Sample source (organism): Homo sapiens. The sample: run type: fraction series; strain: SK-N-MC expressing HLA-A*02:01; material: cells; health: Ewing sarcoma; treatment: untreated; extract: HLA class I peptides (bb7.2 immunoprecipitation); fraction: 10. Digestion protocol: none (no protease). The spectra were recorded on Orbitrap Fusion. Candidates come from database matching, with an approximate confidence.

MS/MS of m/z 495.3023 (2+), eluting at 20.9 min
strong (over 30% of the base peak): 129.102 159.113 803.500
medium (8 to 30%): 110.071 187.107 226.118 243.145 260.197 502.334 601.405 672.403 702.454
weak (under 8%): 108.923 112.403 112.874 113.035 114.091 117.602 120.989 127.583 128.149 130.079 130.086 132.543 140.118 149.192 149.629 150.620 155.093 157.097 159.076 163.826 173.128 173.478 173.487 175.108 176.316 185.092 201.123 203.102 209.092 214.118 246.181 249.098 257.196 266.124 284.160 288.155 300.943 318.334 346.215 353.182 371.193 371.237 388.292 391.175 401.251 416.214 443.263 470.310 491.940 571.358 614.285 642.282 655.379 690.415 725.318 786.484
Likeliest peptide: SVTTVNKKL (high)
PTMs: none
Precursor mass error: -1.7 ppm
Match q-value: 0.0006
Protein match: PWWP domain-containing protein 2A (PWWP2A, Q96N64)
Measured neutral mass: 988.590 Da
Labelled peaks:
* 260.197 = y(2)
* 388.292 = y(3)
* 502.334 = y(4)
* 601.405 = y(5)
* 702.454 = y(6)
* 803.500 = y(7)
* 187.107 = b(2)
* 288.155 = b(3)
* 114.091 = y(1)-H2O
* 371.193 = b(4)-H2O
* 159.113 = a(2)
* 173.128 = VT-CO internal
* 175.108 = TT-CO internal
* 185.092 = TT-H2O internal
* 201.123 = VT internal
* 203.102 = TT internal
* 214.118 = VN internal
* 243.145 = NK internal
* 257.196 = KK internal
* 371.237 = NKK internal
* 416.214 = TTVN internal
* 443.263 = TVNK internal
* 470.310 = VNKK internal